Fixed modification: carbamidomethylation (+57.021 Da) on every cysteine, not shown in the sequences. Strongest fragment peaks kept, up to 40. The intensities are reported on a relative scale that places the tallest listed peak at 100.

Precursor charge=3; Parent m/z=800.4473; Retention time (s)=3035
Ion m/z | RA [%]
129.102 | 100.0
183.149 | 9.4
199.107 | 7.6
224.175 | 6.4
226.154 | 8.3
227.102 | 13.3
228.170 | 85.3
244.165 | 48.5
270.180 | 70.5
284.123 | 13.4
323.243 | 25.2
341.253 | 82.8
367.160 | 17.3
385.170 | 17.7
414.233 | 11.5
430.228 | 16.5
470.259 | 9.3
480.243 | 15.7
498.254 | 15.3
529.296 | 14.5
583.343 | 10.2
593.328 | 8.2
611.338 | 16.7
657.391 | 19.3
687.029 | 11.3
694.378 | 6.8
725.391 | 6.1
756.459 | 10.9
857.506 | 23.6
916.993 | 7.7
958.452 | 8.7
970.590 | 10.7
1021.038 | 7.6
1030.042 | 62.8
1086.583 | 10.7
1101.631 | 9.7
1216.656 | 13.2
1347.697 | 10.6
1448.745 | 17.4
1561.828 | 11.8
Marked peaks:
244.17  y2
430.23  y4
529.30  y5
657.39  y6
756.46  y7
857.51  y8
970.59  y9
1101.63  y10
1216.66  y11
1347.70  y12
1448.75  y13
1561.83  y14
916.99  y17 2+
1030.04  y19 2+
687.03  y19 3+
1086.58  y20 2+
228.17  b2
341.25  b3
129.10  y1-H2O
226.15  y2-H2O
1021.04  y19-H2O 2+
323.24  b3-H2O
199.11  internal PE-CO
227.10  internal PE
284.12  internal PEG
385.17  internal PEGT
414.23  internal KVGE
498.25  internal PEGTI
611.34  internal PEGTIL
Top candidate: VKIPEGTILTMDMLTVKVGEPK
ID confidence: 99%
Monoisotopic mass: 2398.3215 Da; Precursor error: -0.6 ppm; Explained intensity: 81%; Source protein: N-acetylneuraminate-9-phosphate synthase (NANS, Q9NR45); Location: 299-320

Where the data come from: The origin of the sample is Homo sapiens. Proteins were subjected to digestion with trypsin. Frag. method: HCD.